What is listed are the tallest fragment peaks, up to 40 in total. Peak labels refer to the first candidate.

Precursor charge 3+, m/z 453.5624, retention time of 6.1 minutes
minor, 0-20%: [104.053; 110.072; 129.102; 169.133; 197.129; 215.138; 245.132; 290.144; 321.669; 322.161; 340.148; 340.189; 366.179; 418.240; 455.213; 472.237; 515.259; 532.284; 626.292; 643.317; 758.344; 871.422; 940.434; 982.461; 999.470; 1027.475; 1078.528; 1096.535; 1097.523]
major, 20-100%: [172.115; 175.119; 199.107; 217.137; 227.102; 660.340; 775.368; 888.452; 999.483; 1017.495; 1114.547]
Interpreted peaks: y(1)+ +R 175.119 | y(2)+ +D 290.144 | y(3)+ +K 418.240 | y(4)+ +N 532.284 | y(5)+ +Q 660.340 | y(6)+ +D 775.368 | y(7)+ +I 888.452 | y(8)+ +E 1017.495 | y(9)+ +P 1114.547 | b(2)+ +ML 245.132 | y(4)-NH3+ 515.259 | y(5)-NH3+ 643.317 | y(5)-H2O++ 321.669 | y(5)-NH3++ 322.161 | y(6)-NH3+ 758.344 | y(7)-NH3+ 871.422 | y(8)-H2O+ 999.483 | y(9)-H2O+ 1096.535 | y(9)-NH3+ 1097.523 | a(2)+ 217.137 | int. PE-CO 199.107 | int. PE 227.102 | int. LPE 340.189 | int. PEID 455.213 | M immonium 104.053
Best hit: MLPEIDQNKDR
Chance of being right: 99%
Other possibilities: none found
Monoisotopic mass: 1357.6660 Da | Precursor error: -0.5 ppm | Intensity explained: 88% | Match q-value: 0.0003 | Observed mass: 1357.665 Da | Order not shown by the fragments: M1-L2

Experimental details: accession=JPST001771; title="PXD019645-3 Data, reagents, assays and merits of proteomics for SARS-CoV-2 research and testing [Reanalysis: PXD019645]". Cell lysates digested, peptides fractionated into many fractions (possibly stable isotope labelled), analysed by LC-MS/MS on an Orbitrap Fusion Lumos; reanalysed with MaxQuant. Recorded for this sample: material: cells. The enzyme used for digestion was trypsin. Instrument = Orbitrap Fusion Lumos.